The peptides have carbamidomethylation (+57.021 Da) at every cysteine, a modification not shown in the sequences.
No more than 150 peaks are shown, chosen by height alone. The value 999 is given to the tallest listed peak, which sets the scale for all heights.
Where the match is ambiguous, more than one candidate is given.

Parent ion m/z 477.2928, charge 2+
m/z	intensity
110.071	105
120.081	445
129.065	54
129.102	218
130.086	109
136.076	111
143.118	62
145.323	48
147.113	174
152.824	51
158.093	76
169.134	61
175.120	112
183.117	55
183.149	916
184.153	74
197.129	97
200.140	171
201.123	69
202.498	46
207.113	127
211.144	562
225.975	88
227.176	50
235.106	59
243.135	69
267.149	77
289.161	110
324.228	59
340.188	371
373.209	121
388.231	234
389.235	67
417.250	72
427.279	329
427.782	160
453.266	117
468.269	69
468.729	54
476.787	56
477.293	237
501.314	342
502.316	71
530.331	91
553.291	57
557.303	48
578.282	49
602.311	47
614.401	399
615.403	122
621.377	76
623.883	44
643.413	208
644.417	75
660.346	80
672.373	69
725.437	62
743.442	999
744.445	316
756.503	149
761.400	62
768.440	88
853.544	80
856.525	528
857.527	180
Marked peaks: 175.120 [y1], 289.161 [y3], 388.231 [y4], 501.314 [y5], 614.401 [y6], 743.442 [y7], 856.525 [y8], 211.144 [b2], 340.188 [b3], 453.266 [b4], 158.093 [y1-NH3], 725.437 [y7-H2O], 183.149 [a2], 477.293 [precursor²⁺], 227.176 [internal IL], 243.135 [internal LE], 184.153 [a2 M+1], 389.235 [y4 M+1], 502.316 [y5 M+1], 615.403 [y6 M+1], 744.445 [y7 M+1], 857.527 [y8 M+1]
First choice: PLEILVGGR 99%
Mods: none | Calculated monoisotopic mass: 952.5706 Da | Mass error: +0.5 ppm | Explained intensity: 58% | Order not fixed by the main ion series: none

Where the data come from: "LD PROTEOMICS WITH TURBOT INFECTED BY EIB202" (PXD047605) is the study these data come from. The sample was prepared from Scophthalmus maximus. Proteins were digested with trypsin. Fragmentation: HCD; instrument: Q Exactive HF.